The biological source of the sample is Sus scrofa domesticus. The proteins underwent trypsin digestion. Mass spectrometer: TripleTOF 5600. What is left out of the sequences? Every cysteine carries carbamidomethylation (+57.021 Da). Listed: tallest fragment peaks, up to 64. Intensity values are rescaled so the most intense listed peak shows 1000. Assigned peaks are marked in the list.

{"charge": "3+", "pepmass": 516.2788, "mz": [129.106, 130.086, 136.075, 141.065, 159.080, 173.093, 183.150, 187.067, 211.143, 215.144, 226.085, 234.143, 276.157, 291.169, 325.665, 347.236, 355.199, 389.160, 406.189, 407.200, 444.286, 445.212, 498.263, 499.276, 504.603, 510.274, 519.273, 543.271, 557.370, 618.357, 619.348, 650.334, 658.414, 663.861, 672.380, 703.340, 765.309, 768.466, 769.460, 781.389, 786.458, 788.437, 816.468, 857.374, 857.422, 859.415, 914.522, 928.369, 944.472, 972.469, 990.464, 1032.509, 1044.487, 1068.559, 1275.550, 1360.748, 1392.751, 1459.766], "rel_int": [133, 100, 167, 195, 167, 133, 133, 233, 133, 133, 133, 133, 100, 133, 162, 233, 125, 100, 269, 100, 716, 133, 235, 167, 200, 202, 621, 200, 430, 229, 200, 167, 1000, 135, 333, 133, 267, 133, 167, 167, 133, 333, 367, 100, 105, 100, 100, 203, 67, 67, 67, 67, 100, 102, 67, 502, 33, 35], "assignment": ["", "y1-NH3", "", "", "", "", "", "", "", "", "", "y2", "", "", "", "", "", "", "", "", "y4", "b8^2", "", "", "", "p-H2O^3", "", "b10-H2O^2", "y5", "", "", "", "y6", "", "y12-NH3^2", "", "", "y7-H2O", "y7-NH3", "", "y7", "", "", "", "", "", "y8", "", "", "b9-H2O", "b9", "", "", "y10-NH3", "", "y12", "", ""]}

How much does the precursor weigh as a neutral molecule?
Applying (m/z − 1.00728) × 3 yields 1545.815 Da.

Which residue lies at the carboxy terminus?
Lysine, K.

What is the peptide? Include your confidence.
ADFKGNQQTLPISK 0.99

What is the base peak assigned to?
The identity of the m/z 658.414 peak is y6: the last 6 residues (TLPISK), charge 1+.